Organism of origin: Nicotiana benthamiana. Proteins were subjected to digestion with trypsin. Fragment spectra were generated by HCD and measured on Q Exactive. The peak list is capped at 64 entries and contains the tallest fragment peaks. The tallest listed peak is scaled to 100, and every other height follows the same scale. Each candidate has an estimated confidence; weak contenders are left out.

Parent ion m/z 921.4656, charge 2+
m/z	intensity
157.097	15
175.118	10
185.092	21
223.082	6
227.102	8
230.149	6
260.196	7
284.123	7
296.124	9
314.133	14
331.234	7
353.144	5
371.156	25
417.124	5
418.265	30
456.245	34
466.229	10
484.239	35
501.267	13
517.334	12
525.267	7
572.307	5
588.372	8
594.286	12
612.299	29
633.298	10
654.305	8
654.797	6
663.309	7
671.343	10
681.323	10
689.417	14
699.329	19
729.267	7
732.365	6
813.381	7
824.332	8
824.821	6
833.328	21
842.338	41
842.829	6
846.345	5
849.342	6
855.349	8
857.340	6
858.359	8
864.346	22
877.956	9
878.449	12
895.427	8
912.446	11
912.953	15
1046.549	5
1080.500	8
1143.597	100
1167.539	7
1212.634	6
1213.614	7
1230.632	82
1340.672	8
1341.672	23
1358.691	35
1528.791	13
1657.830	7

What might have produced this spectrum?
#1 SPEGLQSPNNETAVSALK (0.99)

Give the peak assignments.
260.196: y2+ +LK
331.234: y3+ +A
418.265: y4+ +S
517.334: y5+ +V
588.372: y6+ +A
689.417: y7+ +T
1046.549: y10+ +NNE
1143.597: y11+ +P
572.307: y11++
1230.632: y12+ +S
1358.691: y13+ +Q
1528.791: y15+ +GL
1657.830: y16+ +E
877.956: y17++ +P
185.092: b2+ +SP
314.133: b3+ +E
371.156: b4+ +G
484.239: b5+ +L
612.299: b6+ +Q
699.329: b7+ +S
1213.614: y12-NH3+
1340.672: y13-H2O+
1341.672: y13-NH3+
296.124: b3-H2O+
353.144: b4-H2O+
466.229: b5-H2O+
594.286: b6-H2O+
681.323: b7-H2O+
157.097: a2+
456.245: a5+
912.953: precursor-NH3++
227.102: PE internal
284.123: PEG internal
525.267: PEGLQ internal

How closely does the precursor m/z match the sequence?
Calculated m/z: 921.4656; error: 0.0 ppm.

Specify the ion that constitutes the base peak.
The signal at m/z 1143.597 is annotated y11+: the last 11 residues (PNNETAVSALK), charge 1+.